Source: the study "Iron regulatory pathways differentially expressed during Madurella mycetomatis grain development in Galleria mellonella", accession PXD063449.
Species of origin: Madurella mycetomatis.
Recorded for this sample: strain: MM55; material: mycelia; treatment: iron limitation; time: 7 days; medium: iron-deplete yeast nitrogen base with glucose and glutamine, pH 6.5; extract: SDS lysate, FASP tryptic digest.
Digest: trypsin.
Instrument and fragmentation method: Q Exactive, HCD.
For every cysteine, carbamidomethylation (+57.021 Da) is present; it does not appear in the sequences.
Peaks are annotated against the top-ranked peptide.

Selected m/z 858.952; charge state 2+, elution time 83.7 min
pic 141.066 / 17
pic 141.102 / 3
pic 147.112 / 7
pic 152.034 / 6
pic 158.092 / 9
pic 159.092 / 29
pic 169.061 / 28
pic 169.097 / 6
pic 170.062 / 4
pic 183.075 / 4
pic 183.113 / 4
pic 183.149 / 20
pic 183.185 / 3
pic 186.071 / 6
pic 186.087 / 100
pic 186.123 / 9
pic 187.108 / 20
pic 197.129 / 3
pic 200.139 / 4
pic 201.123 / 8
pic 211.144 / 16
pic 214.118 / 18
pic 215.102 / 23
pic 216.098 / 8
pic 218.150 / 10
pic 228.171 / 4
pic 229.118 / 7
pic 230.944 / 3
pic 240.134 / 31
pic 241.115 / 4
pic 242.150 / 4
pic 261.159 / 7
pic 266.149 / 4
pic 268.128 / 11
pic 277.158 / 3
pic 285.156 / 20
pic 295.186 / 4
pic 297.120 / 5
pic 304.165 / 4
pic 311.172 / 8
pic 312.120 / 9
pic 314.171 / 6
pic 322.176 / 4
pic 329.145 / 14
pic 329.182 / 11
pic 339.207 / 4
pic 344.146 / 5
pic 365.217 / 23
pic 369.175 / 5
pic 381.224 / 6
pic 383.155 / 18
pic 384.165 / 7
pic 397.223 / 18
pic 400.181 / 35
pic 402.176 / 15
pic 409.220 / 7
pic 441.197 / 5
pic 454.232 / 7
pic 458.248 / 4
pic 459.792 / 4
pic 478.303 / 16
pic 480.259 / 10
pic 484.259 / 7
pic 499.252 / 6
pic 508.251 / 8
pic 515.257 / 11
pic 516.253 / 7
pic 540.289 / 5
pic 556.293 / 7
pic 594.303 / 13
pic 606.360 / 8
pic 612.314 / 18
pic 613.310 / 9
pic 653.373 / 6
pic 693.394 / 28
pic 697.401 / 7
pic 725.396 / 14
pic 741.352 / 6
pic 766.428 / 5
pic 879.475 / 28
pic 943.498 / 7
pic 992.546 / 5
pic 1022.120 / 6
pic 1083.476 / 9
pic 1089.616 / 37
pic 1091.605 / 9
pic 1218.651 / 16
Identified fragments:
y1 147.112
y2 218.150
y3 365.217
y4 478.303
y5 606.360
y6 693.394
y7 879.475
y8 992.546
y9 1089.616
y10 1218.651
b2 186.087
b3 285.156
b4 400.181
b5 499.252
y2-H2O 200.139
y2-NH3 201.123
b2-NH3 169.061
b3-NH3 268.128
b4-NH3 383.155
a2 158.092
internal-PI-CO 183.149
internal-NV-CO 186.123
internal-VD-CO 187.108
internal-PI 211.144
internal-NV 214.118
internal-VD 215.102
internal-SQ 216.098
internal-VE 229.118
internal-QL 242.150
internal-LF 261.159
internal-SQL-H2O 311.172
internal-VDV 314.171
internal-NVD 329.145
internal-SQL 329.182
internal-DVE 344.146
internal-WSQ-H2O 384.165
internal-PIW 397.223
internal-WSQ 402.176
internal-DVEP 441.197
internal-PIWS 484.259
internal-PIWSQ 612.314
internal-PIWSQL 725.396
imm(W) 159.092
Rank 1: ANVDVEPIWSQLFAK
Reliability: 0.99
Modifications: none
Formula: C80H121N19O23
Theoretical neutral mass: 1715.8883 Da
Intensity explained: 71%
Protein: Large ribosomal subunit protein P1 (MMYC01_201111, A0A175WEH6)
Residues: 34-48
Protein's organism: Madurella mycetomatis
Measured neutral mass: 1715.889 Da
Order not shown by the fragments: A1-N2